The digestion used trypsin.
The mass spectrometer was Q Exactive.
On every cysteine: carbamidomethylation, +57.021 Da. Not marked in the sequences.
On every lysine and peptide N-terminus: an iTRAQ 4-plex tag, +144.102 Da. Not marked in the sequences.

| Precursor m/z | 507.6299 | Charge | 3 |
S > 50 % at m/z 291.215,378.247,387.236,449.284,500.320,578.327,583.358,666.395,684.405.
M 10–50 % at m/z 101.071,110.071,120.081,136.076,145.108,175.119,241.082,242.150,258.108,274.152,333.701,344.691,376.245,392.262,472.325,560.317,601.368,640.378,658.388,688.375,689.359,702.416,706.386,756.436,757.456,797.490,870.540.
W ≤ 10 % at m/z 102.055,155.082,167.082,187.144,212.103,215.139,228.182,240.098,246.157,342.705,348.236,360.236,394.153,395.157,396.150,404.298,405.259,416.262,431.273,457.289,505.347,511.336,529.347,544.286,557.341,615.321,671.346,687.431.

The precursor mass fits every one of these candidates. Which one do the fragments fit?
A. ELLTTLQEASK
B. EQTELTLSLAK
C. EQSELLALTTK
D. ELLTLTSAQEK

A fits best.

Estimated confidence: confident
Peak annotations: 378.247: y2 | 291.215: y1 | 449.284: y3 | 500.320: b3 | 583.358: b4-H2O | 684.405: b5-H2O | 387.236: b2 | 578.327: y4 | 689.359: y5-NH3 | 274.152: b1 | 702.416: b5 | 560.317: y4-H2O | 145.108: cleaved tag | 344.691: y5-H2O^2 | 472.325: a3 | 601.368: b4 | 706.386: y5 | 101.071: Imm-Q | 797.490: b6-H2O | 688.375: y5-H2O | 242.150: int LQ | 258.108: int QE | 187.144: int LT-CO | 246.157: a1 | 102.055: Imm-E | 360.236: y2-H2O | 431.273: y3-H2O | 240.098: int QE-H2O | 215.139: int LT